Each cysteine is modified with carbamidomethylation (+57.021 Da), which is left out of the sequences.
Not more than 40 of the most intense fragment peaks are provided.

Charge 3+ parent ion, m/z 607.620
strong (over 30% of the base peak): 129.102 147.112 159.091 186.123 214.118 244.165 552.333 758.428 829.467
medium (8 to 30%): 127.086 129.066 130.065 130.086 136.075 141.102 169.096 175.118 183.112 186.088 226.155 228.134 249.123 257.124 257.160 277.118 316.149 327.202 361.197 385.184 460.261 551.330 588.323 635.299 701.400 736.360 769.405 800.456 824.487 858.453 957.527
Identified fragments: 147.112 (y1), 244.165 (y2), 635.299 (y5), 214.118 (b2), 327.202 (b3), 129.102 (y1-H2O), 130.086 (y1-NH3), 226.155 (y2-H2O), 186.123 (a2), 159.091 (immonium W)
Putative peptide: NVLGWQDANSTEFDPK - fairly high
Mods: none
Formula: C80H117N21O28
Monoisotopic mass: 1819.8377 Da
Explained intensity: 44%
Backbone bonds with an ion: 5 of 15
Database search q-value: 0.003
Protein's organism: Mus musculus
Neutral mass: 1819.838 Da

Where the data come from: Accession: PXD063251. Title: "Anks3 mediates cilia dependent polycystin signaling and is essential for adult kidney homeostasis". The origin of the sample is Mus musculus. The sample: strain: Pkd1 flox/flox; Pax8rtTA; TetOCre; material: primary kidney cell culture; extract: anti-Anks3 immunoprecipitate, 75 kDa gel band. The proteins underwent trypsin digestion. Data were collected on Q Exactive Plus.